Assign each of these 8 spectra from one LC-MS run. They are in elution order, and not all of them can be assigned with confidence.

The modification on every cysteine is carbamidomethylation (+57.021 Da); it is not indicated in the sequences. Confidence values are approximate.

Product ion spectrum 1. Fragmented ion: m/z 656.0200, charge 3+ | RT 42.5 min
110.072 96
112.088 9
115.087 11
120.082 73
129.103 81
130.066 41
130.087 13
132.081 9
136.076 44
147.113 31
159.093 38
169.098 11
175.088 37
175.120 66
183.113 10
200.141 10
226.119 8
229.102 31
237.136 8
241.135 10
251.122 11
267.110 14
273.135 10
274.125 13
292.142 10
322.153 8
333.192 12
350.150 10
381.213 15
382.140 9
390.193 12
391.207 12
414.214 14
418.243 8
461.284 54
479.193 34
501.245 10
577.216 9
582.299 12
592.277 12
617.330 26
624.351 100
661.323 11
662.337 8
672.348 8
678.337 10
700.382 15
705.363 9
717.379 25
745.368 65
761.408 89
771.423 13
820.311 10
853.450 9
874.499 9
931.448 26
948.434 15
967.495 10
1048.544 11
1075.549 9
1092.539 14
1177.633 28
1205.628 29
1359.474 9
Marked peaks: 175.12: y1 +R; 333.19: y3 +GT; 461.28: y4 +K; 624.35: y5 +Y; 761.41: y6 +H; 381.21: y6²⁺; 874.50: y7 +I; 1048.54: y9 +SS; 700.38: b6; 771.42: b7 +A; 1092.54: b10 +FSS; 1205.63: b11 +I; 1177.63: y10-H2O; 414.21: internal IHY; 501.25: internal SIHY; 110.07: imm. H; 112.09: imm. R-NH3; 120.08: imm. F; 136.08: imm. Y
Candidate: LGRFPEAFSSIHYKGTR (secure, 99%)

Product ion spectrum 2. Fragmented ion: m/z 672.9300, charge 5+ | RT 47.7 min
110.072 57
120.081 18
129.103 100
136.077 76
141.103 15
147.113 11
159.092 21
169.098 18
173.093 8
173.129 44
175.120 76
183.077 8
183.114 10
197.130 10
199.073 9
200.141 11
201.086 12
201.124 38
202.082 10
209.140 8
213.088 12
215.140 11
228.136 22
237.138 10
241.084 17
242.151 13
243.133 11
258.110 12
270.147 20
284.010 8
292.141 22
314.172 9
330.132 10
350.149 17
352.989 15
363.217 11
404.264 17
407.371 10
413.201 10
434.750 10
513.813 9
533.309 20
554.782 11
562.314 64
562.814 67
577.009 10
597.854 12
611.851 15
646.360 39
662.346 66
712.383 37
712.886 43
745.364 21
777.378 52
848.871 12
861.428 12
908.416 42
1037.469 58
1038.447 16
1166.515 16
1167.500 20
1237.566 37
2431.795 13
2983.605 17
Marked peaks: 175.12: y1 +R; 404.26: y3 +TK; 533.31: y4 +E; 662.35: y5 +E; 777.38: y6 +D; 908.42: y7 +M; 1037.47: y8 +E; 1166.52: y9 +E; 1237.57: y10 +A; 183.11: b4³⁺; 562.31: b9²⁺; 611.85: b10²⁺ +V; 712.89: b12²⁺ +SN[Deamidated]; 646.36: b11-H2O²⁺; 173.13: internal VT-CO; 197.13: internal PV; 201.12: internal VT; 242.15: internal LQ; 258.11: internal QE; 314.17: internal LEA; 330.13: internal EAE; 110.07: imm. H; 136.08: imm. Y; 562.81: b9²⁺+i
Candidate: RRHPVTVYNVSN[Deamidated]LQESLEAEEMDEETKR (uncertain, 55%); RRHPVTVYNVSNLQ[Deamidated]ESLEAEEMDEETKR (outside chance, 35%)

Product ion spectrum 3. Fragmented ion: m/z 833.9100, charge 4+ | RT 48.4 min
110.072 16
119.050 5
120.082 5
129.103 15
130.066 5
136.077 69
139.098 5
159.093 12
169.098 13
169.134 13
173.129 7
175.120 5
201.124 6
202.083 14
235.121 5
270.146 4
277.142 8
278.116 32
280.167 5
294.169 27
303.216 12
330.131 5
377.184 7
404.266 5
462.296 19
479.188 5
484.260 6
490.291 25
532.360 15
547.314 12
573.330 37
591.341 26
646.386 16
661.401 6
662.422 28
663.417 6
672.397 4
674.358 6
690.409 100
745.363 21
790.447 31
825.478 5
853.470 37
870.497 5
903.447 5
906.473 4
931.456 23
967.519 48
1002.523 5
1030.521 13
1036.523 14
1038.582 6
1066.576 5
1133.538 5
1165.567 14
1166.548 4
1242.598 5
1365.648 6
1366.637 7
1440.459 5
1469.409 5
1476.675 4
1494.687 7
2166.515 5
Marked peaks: 303.22: y2 +RK; 532.36: y4 +TK; 661.40: y5 +E; 790.45: y6 +E; 1036.52: y8 +MD; 1165.57: y9 +E; 1365.65: y11 +AE; 1494.69: y12 +E; 294.17: b2 +RH; 490.29: b4 +PV; 591.34: b5 +T; 690.41: b6 +V; 853.47: b7 +Y; 967.52: b8 +N; 484.26: b8²⁺; 1066.58: b9 +V; 129.10: y1-H2O; 1476.68: y12-H2O; 277.14: b2-NH3; 573.33: b5-H2O; 672.40: b6-H2O; 462.30: a4; 825.48: a7; 173.13: internal VT-CO; 201.12: internal VT; 202.08: internal SN; 235.12: internal HP; 278.12: internal YN; 330.13: internal EAE; 377.18: internal VYN; 674.36: internal PVTVYN; 110.07: imm. H; 136.08: imm. Y
Candidate: RHPVTVYNVSNLQ[Deamidated]ESLEAEEMDEETKRK (outside chance, 35%); RHPVTVYNVSN[Deamidated]LQESLEAEEMDEETKRK (outside chance, 35%); RHPVTVYNVSNLQESLEAEEMDEETKRK selected as M+1 (outside chance, 30%)

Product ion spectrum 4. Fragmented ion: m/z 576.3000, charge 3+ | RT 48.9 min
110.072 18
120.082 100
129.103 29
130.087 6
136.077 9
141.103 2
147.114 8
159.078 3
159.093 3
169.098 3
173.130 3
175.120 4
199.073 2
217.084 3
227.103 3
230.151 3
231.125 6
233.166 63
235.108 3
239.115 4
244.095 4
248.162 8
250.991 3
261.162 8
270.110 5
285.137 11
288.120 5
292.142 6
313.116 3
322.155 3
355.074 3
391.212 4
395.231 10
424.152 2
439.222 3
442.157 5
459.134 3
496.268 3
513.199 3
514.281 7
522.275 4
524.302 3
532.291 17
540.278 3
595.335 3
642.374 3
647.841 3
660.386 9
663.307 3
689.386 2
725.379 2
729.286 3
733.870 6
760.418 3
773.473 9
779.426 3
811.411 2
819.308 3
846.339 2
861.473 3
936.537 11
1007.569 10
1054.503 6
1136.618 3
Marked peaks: 147.11: y1 +K; 248.16: y2 +T; 395.23: y3 +F; 532.29: y4 +H; 660.39: y5 +K; 773.47: y6 +L; 936.54: y7 +Y; 1007.57: y8 +A; 1136.62: y9 +E; 647.84: y11²⁺ +AS; 733.87: y13²⁺ +GD; 261.16: b2 +FL; 129.10: y1-H2O; 130.09: y1-NH3; 230.15: y2-H2O; 514.28: y4-H2O; 642.37: y5-H2O; 233.17: a2; 159.08: internal AS; 199.07: internal SE-H2O; 217.08: internal SE; 235.11: internal AY; 244.10: internal GDA; 270.11: internal ASE-H2O; 285.14: internal HF; 288.12: internal ASE; 110.07: imm. H; 120.08: imm. F; 136.08: imm. Y
Candidate: FLGDASEAYLKHFTK (secure, 99%)

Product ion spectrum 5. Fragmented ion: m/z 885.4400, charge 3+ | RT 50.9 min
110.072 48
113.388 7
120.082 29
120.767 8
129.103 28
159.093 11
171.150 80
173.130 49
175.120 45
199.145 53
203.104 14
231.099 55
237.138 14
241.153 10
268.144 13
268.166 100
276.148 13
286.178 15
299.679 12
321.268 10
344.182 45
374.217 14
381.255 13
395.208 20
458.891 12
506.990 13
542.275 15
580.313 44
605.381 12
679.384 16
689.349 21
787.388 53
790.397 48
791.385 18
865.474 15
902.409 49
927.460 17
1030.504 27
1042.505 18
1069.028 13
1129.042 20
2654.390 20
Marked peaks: 175.12: y1 +R; 395.21: y3 +YG; 542.28: y4 +F; 689.35: y5 +F; 790.40: y6 +T; 927.46: y7 +H; 199.15: b2 +VV; 286.18: b3 +S; 268.17: b3-H2O; 381.26: b4-H2O; 1030.50: b11-NH3; 171.15: a2; 110.07: imm. H; 120.08: imm. F
Candidate: VVSIFGNTGDGKSHTLNHTFFYGR (probable, 90%)

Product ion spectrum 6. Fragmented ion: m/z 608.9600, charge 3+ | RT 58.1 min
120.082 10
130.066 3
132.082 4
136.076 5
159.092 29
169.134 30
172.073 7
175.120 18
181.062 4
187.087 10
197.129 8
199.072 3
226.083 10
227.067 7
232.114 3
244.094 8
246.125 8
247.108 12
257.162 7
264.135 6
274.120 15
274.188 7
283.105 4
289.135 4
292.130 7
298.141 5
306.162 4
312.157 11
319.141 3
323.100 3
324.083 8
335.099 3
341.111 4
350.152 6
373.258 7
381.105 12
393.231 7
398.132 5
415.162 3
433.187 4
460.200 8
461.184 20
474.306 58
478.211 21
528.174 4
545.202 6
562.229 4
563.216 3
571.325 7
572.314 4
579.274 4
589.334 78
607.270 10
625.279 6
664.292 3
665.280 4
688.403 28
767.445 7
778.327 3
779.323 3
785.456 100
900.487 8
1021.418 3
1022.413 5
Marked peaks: 175.12: y1 +R; 274.19: y2 +V; 373.26: y3 +V; 474.31: y4 +T; 589.33: y5 +D; 688.40: y6 +V; 785.46: y7 +P; 393.23: y7²⁺; 900.49: y8 +D; 292.13: b2 +QY; 478.21: b3 +W; 625.28: b4 +F; 257.16: y2-NH3; 571.33: y5-H2O; 767.45: y7-H2O; 274.12: b2-H2O; 460.20: b3-H2O; 461.18: b3-NH3; 607.27: b4-H2O; 664.29: b5-H2O; 665.28: b5-NH3; 779.32: b6-NH3; 1022.41: b8-H2O; 264.14: a2; 169.13: internal PV-CO; 172.07: internal GN; 197.13: internal PV; 244.09: internal NQ[Deamidated]; 312.16: internal DPV; 319.14: internal FGN; 350.15: internal YW; 120.08: imm. F; 136.08: imm. Y; 159.09: imm. W
Candidate: QYWFGNQ[Deamidated]DPVDTVVR (uncertain, 60%); QYWFGN[Deamidated]QDPVDTVVR (outside chance, 25%); QYWFGNQDPVDTVVR selected as M+1 (outside chance, 10%)

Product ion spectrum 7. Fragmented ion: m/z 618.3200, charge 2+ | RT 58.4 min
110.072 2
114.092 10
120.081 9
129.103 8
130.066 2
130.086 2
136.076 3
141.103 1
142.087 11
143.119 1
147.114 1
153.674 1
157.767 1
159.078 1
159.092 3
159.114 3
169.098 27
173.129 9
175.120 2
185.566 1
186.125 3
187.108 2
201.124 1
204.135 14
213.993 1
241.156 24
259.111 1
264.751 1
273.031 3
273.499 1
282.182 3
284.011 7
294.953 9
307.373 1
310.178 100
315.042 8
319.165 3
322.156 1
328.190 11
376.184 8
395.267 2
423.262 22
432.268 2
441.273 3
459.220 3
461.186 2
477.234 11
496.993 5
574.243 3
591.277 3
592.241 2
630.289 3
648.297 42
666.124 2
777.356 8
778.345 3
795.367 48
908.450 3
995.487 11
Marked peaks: 147.11: y1 +K; 204.14: y2 +G; 319.17: y3 +D; 376.18: y4 +G; 477.23: y5 +T; 591.28: y6 +N; 648.30: y7 +G; 795.37: y8 +F; 908.45: y9 +I; 995.49: y10 +S; 142.09: b1 +[Acetyl]-V; 241.16: b2 +V; 328.19: b3 +S; 441.27: b4 +I; 129.10: y1-H2O; 130.09: y1-NH3; 186.13: y2-H2O; 187.11: y2-NH3; 459.22: y5-H2O; 630.29: y7-H2O; 777.36: y8-H2O; 778.35: y8-NH3; 310.18: b3-H2O; 423.26: b4-H2O; 114.09: a1; 159.08: internal TG; 173.13: internal SI-CO; 201.12: internal SI; 120.08: imm. F
Candidate: [Acetyl]-VVSIFGNTGDGK (secure, 99%)

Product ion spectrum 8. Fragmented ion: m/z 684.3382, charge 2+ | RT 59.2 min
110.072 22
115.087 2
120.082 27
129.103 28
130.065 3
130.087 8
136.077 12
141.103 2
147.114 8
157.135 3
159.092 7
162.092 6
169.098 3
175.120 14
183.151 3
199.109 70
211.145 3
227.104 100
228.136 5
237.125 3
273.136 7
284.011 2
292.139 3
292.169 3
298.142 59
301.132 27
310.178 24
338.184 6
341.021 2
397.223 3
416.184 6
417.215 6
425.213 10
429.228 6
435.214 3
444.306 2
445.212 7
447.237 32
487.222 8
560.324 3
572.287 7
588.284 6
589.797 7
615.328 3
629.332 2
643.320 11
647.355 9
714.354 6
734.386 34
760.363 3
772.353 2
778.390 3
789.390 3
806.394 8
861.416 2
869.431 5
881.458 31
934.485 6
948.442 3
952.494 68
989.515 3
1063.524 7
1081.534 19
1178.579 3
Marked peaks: 147.11: y1 +K; 310.18: y2 +Y; 447.24: y3 +H; 560.32: y4 +I; 647.36: y5 +S; 734.39: y6 +S; 881.46: y7 +F; 952.49: y8 +A; 1081.53: y9 +E; 1178.58: y10 +P; 589.80: y10²⁺; 416.18: b3 +[Acetyl]-FPE; 487.22: b4 +A; 129.10: y1-H2O; 130.09: y1-NH3; 292.17: y2-H2O; 429.23: y3-H2O; 934.49: y8-H2O; 1063.52: y9-H2O; 162.09: a1; 199.11: internal PE-CO; 227.10: internal PE; 273.14: internal HY-CO; 298.14: internal PEA; 301.13: internal HY; 338.18: internal SIH; 425.21: internal SSIH; 445.21: internal PEAF; 110.07: imm. H; 120.08: imm. F; 136.08: imm. Y
Candidate: [Acetyl]-FPEAFSSIHYK (secure, 99%)

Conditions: Material from Homo sapiens was analysed. Protease used: trypsin. Peptide fragmentation: HCD.